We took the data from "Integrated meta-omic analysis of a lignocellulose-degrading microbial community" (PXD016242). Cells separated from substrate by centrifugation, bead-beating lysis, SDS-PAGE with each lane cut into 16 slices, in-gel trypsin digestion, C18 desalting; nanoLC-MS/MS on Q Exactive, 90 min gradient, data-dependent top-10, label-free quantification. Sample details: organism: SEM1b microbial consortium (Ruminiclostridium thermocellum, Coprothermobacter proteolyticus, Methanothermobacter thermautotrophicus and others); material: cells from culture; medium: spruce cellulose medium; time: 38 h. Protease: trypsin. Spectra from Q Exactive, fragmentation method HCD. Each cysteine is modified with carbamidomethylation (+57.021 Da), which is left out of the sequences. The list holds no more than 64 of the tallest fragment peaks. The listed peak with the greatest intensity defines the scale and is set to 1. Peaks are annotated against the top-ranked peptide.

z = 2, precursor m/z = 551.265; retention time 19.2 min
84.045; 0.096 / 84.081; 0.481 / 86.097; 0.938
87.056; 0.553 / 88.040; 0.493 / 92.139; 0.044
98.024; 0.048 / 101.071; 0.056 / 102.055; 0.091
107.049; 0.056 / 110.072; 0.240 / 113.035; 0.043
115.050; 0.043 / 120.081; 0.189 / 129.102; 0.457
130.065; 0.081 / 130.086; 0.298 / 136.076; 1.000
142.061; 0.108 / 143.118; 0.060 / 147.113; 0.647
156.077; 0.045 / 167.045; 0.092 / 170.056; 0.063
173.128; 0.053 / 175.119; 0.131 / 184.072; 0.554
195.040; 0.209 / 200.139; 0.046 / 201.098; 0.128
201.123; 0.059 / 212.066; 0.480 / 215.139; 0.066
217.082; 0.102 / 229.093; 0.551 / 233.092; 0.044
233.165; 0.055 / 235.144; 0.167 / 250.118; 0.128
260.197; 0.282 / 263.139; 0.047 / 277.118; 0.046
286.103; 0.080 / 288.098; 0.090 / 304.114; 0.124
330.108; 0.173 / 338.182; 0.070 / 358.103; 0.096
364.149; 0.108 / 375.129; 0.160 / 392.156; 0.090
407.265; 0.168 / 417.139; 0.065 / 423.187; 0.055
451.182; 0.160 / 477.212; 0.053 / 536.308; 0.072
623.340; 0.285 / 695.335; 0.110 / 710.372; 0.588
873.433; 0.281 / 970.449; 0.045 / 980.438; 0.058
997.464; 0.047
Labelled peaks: [(84.045, "imm(E-H2O)"), (84.081, "imm(K-NH3)"), (86.097, "imm(L/I)"), (87.056, "a1"), (102.055, "imm(E)"), (120.081, "imm(F)"), (129.102, "y1-H2O"), (130.086, "y1-NH3"), (136.076, "imm(Y)"), (147.113, "y1"), (201.098, "a2"), (212.066, "b2-NH3"), (217.082, "int. SE"), (229.093, "b2"), (260.197, "y2"), (277.118, "int. EF"), (286.103, "int. SSE-H2O"), (304.114, "int. SSE"), (364.149, "int. SEF"), (375.129, "b3-NH3"), (392.156, "b3"), (407.265, "y3"), (451.182, "int. SSEF"), (536.308, "y4"), (623.340, "y5"), (710.372, "y6"), (873.433, "y7"), (970.449, "y8-NH3")]
Likeliest peptide: NNYSSEFIK
Est. probability: 0.99
Other candidates: -
Elemental formula: C49H72N12O17
Intensity explained: 69%
Bond coverage: 7 of 8
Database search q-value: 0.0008
Protein's organism: Acetivibrio thermocellus
Cleavage: one end was not made by the enzyme
Order not shown by the fragments: none